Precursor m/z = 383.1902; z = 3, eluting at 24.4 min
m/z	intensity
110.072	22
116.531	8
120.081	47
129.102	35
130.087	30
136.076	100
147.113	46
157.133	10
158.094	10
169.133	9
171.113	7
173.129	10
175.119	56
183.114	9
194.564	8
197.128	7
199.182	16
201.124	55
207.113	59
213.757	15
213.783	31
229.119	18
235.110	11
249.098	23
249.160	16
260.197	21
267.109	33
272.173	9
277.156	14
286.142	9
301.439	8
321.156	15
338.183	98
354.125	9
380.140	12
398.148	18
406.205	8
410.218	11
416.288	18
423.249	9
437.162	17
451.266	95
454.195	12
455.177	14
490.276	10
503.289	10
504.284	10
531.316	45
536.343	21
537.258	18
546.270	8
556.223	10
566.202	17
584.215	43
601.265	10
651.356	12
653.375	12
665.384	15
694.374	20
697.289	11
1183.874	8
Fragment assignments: y1 +R (175.12), y2 +Y (338.18), y3 +L (451.27), b2 +EH (267.11), b3 +M (398.15), b4 +G (455.18), b5 +E (584.22), y1-NH3 (158.09), y2-NH3 (321.16), b2-H2O (249.10), b3-H2O (380.14), b4-H2O (437.16), b5-H2O (566.20), a5 (556.22), internal LY-CO (249.16), internal LY (277.16), immonium H (110.07), immonium Y (136.08)
Possible identities:
  EHMGEILYR (0.99)
Modified residues: none
Chemical formula: C50H78N14O15S
Calculated mass: 1146.5492 Da
Mass error: -0.4 ppm
Matched intensity: 45%
Bond coverage: 7 of 8
Neutral mass: 1146.549 Da
Order not fixed by the main ion series: E1-H2

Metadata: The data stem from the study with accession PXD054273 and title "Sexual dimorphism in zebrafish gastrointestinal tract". Sample source (organism): Danio rerio. Recorded for this sample: material: gastrointestinal tract. Digested with trypsin. The instrument was Q Exactive HF, and the fragmentation method was HCD.